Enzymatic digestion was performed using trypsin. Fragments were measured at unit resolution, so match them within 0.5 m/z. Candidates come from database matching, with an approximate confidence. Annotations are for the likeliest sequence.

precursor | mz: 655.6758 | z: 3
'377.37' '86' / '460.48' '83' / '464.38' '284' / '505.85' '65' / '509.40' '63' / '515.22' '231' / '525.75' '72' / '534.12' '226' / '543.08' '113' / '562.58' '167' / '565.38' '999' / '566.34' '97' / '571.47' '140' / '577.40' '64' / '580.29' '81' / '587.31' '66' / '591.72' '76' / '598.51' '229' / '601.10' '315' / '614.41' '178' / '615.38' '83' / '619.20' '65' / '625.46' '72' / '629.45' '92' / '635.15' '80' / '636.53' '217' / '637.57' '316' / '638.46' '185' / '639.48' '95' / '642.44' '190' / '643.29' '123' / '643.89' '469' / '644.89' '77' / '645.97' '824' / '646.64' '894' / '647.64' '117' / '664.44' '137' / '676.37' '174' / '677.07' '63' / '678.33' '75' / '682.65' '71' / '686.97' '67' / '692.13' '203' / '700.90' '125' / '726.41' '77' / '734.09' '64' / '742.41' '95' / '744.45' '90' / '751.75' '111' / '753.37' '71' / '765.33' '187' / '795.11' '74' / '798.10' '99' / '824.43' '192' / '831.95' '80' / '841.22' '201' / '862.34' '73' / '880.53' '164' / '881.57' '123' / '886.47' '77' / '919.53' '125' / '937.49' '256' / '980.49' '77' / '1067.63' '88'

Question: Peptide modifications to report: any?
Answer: No reportable modification.

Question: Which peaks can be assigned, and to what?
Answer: y5 565.38, b12^2+ 601.10, y4 464.38, y9 937.49, b14-18^2+ 692.13, y16^2+ 841.22, b13-18^2+ 642.44, y7 765.33, b6 614.41, y13^2+ 676.37, y8 880.53, y11^2+ 571.47, y6 664.44, b14^2+ 700.90, y9-18 919.53, y10^2+ 543.08, b15^2+ 751.75, y5 13C 566.34, b15-18^2+ 742.41, b11-18 or y10-17 1067.63, y3 377.37, y9-18^2+ 460.48, b6 13C 615.38, b16^2+ 795.11, b10-18^2+ 505.85

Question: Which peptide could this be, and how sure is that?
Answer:
1) VGKPMTPIGFGDTVTSTTR (very high)

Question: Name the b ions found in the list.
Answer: b6, b12, b14, b15 and b16.

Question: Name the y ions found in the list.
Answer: y3, y4, y5, y6, y7, y8, y9, y10, y11, y13 and y16.